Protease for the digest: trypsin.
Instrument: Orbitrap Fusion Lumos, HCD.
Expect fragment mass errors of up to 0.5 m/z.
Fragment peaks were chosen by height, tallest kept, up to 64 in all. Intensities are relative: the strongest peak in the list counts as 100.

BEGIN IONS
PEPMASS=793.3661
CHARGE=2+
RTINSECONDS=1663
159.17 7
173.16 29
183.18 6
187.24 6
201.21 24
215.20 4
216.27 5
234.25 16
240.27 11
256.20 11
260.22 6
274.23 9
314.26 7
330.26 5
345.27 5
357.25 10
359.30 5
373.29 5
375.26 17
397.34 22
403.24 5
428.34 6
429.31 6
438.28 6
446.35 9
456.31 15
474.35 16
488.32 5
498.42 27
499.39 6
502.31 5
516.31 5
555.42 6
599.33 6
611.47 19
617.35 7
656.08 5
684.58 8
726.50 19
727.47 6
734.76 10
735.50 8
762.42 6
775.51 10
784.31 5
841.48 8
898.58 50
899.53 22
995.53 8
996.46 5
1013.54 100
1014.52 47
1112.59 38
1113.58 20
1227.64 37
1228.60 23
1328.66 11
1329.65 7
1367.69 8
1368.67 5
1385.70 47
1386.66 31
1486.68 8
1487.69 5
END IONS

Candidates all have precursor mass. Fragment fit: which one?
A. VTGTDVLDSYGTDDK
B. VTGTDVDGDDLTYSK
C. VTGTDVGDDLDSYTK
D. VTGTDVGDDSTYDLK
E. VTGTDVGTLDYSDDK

The answer is B, VTGTDVDGDDLTYSK.

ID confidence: firm
Fragment annotation:
173.16 a2
183.18 b2-H2O
201.21 b2
216.27 y2-H2O
234.25 y2
240.27 b3-H2O
359.30 b4
397.34 y3
446.35 a5
456.31 b5-H2O
474.35 b5
498.42 y4
499.39 y4 isotope
555.42 b6-H2O
611.47 y5
684.58 y13-H2O++
726.50 y6
841.48 y7
898.58 y8
899.53 y8 isotope
995.53 y9-H2O
1013.54 y9
1014.52 y9 isotope
1112.59 y10
1113.58 y10 isotope
1227.64 y11
1228.60 y11 isotope
1328.66 y12
1329.65 y12 isotope
1367.69 y13-H2O
1385.70 y13
1386.66 y13 isotope
1486.68 y14
1487.69 y14 isotope